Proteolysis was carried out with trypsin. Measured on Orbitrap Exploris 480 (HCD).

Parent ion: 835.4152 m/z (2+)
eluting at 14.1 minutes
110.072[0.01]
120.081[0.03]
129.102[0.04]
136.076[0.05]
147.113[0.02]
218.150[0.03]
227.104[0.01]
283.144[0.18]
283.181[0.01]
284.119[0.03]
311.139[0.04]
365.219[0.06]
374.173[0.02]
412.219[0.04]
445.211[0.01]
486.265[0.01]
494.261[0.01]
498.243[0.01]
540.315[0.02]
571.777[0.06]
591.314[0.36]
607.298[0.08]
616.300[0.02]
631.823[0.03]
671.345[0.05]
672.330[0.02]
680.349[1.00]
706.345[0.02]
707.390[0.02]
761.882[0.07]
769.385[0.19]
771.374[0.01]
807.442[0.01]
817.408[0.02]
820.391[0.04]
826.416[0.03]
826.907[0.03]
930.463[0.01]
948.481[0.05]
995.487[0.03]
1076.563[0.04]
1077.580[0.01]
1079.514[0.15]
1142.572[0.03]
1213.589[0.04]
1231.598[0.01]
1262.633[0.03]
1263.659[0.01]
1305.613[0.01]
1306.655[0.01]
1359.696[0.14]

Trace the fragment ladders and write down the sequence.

The precursor m/z of 835.4152 at charge 2+ translates to a neutral mass of 1668.816 Da.

Beginning at water plus a proton (19.018), read the y ions from the C-terminus:
y1 147.113: +128.095 = K
y2 218.150: +71.037 = A
y3 365.219: +147.069 = F
y4 494.261: +129.042 = E
y5 591.314: +97.053 = P
y6 706.345: +115.031 = D
y7 820.391: +114.046 = N
y8 948.481: +128.090 = K
y9 1076.563: +128.082 = K
y? 1262.633: +186.070 = tentatively W, or A + D, or E + G, order unknown
y? 1359.696: +97.063 = P
Between the last y ion and the whole peptide (MH+): 310.13 = tentatively F + Y, order unknown

Beginning at a proton (1.007), read the b ions from the N-terminus:
b2 311.139: +310.132 = tentatively F + Y, order unknown
b? 1079.514: +768.375 = an unassigned stretch
b? 1305.613: +226.099 = tentatively E + P, order unknown
Step from the last b ion to MH+ less water: 346.20 = an unassigned stretch

Sequence with mass gaps: (310.132 Da)P(186.070 Da)KKNDPEFAK.

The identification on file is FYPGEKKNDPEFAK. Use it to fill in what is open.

FY accounts for the 310.132 gap (calc. 310.132).
GE accounts for the 186.070 gap (calc. 186.064).
The whole peptide comes to 1668.815 Da, against 1668.816 measured.

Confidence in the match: 0.99
Fragment assignments:
ion	m/z
imm(F)	120.081
y1-H2O	129.102
imm(Y)	136.076
y1	147.113
y2	218.150
int(PE)	227.104
a2	283.144
b2	311.139
y3	365.219
int(PEF)	374.173
int(PGEK)	412.219
int(PEFA)	445.211
int(KKND)	486.265
y4	494.261
int(PGEKK)	540.315
y5	591.314
y11++	631.823
y12-H2O++	671.345
y12++	680.349
y6	706.345
y13++	761.882
y7	820.391
parent-H2O++	826.416
parent-NH3++	826.907
y8-H2O	930.463
y8	948.481
y9	1076.563
b9	1079.514
y11	1262.633
b11	1305.613
y12	1359.696